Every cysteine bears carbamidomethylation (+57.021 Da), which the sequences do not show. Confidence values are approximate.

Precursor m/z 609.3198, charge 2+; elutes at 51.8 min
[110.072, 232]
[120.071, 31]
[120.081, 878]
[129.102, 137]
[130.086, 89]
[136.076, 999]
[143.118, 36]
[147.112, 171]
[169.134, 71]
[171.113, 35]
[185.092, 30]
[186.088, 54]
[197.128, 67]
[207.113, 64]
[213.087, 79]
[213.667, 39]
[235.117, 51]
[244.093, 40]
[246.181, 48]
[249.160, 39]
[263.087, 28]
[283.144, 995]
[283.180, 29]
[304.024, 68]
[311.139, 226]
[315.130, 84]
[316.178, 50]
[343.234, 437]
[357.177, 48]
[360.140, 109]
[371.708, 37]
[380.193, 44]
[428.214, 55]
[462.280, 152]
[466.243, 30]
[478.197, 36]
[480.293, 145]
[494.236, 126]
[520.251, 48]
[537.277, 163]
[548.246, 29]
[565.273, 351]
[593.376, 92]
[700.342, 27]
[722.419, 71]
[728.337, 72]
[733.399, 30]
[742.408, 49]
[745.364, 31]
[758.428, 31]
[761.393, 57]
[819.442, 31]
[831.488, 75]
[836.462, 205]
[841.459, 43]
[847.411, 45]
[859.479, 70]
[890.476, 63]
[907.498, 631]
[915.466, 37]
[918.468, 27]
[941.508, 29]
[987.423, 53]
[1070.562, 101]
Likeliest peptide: FYANELHPVK
Probability: 0.99
PTMs: none | Theoretical neutral mass: 1216.6241 Da | Mass error: +0.8 ppm | Intensity explained: 76% | Backbone bonds with an ion: 9 of 9 | Source protein: Superoxide dismutase (sodF, A0AAI8MN44) | Observed mass: 1216.625 Da
Assignments: 147.112 -> y1, 246.181 -> y2, 343.234 -> y3, 480.293 -> y4, 593.376 -> y5, 722.419 -> y6, 836.462 -> y7, 907.498 -> y8, 1070.562 -> y9, 311.139 -> b2, 129.102 -> y1-H2O, 130.086 -> y1-NH3, 462.280 -> y4-H2O, 819.442 -> y7-NH3, 890.476 -> y8-NH3, 283.144 -> a2, 169.134 -> internal PV-CO, 186.088 -> internal AN, 197.128 -> internal PV, 235.117 -> internal HP, 244.093 -> internal NE, 315.130 -> internal ANE, 357.177 -> internal NEL, 380.193 -> internal ELH, 428.214 -> internal ANEL, 494.236 -> internal NELH, 110.072 -> imm. H, 120.081 -> imm. F, 136.076 -> imm. Y

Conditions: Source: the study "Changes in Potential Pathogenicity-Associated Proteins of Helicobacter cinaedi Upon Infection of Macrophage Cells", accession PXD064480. Sampled organism(s): Helicobacter cinaedi CCUG 18818 = ATCC BAA-847. Proteome of Helicobacter cinaedi strain BAA-847 was profiled under standard culture conditions and after 24 h infection of M1-type macrophages derived from donor blood, to find proteins linked to pathogenicity and foam cell formation. Experimental condition: strain: ATCC BAA-847. Digested with trypsin. Measurements were performed with Q Exactive HF as the instrument.